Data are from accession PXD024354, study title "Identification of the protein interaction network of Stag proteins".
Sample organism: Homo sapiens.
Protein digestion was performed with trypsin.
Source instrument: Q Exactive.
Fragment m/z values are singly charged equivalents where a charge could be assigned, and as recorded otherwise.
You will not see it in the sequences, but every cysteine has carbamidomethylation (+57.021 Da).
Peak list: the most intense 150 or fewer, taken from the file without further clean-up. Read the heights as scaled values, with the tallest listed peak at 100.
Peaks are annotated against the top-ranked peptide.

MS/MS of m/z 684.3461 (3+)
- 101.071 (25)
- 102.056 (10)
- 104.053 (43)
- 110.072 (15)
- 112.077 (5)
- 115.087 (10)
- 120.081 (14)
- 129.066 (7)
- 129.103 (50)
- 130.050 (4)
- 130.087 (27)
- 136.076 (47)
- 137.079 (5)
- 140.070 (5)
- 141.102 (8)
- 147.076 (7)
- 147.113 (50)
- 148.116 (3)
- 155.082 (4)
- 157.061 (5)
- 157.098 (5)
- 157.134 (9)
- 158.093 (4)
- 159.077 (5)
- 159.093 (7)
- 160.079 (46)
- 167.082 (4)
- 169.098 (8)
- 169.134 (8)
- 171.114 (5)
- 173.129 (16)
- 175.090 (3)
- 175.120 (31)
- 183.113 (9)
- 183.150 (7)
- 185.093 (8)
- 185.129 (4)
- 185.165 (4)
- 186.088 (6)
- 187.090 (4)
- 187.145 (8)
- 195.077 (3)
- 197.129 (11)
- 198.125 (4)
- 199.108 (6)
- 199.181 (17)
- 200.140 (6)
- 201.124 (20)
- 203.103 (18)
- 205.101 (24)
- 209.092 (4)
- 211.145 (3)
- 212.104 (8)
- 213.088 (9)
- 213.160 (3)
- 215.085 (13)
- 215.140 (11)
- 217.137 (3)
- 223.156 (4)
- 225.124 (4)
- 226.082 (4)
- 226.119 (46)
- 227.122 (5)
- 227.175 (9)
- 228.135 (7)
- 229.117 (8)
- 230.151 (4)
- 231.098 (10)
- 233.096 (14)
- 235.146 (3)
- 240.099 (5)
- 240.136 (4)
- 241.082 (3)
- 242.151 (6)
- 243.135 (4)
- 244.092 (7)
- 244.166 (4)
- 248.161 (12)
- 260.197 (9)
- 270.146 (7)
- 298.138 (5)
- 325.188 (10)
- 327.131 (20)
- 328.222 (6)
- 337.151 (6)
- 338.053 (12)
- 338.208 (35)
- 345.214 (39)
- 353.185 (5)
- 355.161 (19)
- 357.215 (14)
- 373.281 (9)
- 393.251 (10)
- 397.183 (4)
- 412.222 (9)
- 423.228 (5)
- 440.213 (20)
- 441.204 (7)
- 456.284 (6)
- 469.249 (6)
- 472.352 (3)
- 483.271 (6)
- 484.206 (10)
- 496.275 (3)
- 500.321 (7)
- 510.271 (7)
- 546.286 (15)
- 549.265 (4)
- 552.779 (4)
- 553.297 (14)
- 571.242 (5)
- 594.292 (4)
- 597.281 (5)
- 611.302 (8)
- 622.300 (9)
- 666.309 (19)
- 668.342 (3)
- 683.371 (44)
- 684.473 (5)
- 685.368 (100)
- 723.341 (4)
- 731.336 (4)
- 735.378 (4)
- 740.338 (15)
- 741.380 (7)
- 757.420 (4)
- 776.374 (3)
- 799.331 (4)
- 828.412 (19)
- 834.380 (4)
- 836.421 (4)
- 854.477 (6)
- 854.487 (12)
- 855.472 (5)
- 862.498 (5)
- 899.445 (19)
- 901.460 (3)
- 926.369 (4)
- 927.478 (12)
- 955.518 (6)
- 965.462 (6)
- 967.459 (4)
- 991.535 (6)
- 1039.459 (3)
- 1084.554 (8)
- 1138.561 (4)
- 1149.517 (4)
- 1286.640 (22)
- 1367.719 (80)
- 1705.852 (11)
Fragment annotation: 101.071 (imm(Q)) | 102.056 (imm(E)) | 104.053 (imm(M)) | 110.072 (imm(H)) | 129.103 (y(1)-H2O) | 130.087 (y(1)-NH3) | 147.113 (y(1)) | 148.116 (y(1) iso1) | 205.101 (a(2)) | 215.085 (b(2)-H2O) | 230.151 (y(2)-H2O) | 233.096 (b(2)) | 248.161 (y(2)) | 325.188 (internal NIP) | 345.214 (y(3)) | 397.183 (internal PGQN) | 510.271 (internal PGQNI) | 757.420 (y(7)) | 854.477 (y(8)) | 855.472 (y(8) iso1) | 901.460 (y(16)-NH3++) | 955.518 (y(9)) | 967.459 (b(8)) | 1705.852 (y(15))
Call: MTLDQQHIETPGQNIPTK (99%)
Mods: none; Precursor mass error: +0.6 ppm; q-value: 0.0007; Species: Homo sapiens; Measured neutral mass: 2050.016 Da; Order not fixed by the main ion series: M1-T2, D4-I8, G12-I15